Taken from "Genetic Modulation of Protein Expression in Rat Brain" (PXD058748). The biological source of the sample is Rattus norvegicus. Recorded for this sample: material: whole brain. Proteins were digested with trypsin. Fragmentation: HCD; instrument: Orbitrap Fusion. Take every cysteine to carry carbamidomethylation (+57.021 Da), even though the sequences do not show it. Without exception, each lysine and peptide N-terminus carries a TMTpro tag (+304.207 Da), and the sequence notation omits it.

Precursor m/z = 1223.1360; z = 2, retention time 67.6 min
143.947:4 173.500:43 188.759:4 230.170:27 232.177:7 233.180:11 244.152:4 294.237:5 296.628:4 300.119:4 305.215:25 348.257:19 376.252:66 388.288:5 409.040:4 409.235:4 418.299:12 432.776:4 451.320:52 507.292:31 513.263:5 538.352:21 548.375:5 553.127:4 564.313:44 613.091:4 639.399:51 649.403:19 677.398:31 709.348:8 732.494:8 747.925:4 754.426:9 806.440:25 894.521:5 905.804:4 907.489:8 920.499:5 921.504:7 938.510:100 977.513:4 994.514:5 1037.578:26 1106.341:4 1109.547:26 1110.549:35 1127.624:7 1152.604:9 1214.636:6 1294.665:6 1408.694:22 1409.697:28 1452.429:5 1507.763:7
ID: AMGIETSDIADVPSDTSK
Estimated confidence: 99%
Formula: C91[13C]14H175N21[15N]4O38S | Theoretical neutral mass: 2444.2602 Da | Bonds covered: 15 of 17 | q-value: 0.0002 | Neutral mass: 2444.257 Da
Assignments: 938.510 (y6), 376.252 (b1), 451.320 (y1), 639.399 (y3), 564.313 (b3), 1110.549 (b8 iso1), 677.398 (b4), 507.292 (b2), 1409.697 (b11 iso1), 1109.547 (b8), 1037.578 (y7), 806.440 (b5), 305.215 (whole tag), 1408.694 (b11), 538.352 (y2), 649.403 (a4), 348.257 (a1), 754.426 (y4), 1152.604 (y8), 907.489 (b6), 1507.763 (b12), 994.514 (b7), 920.499 (y6-H2O), 300.119 (int. PSD)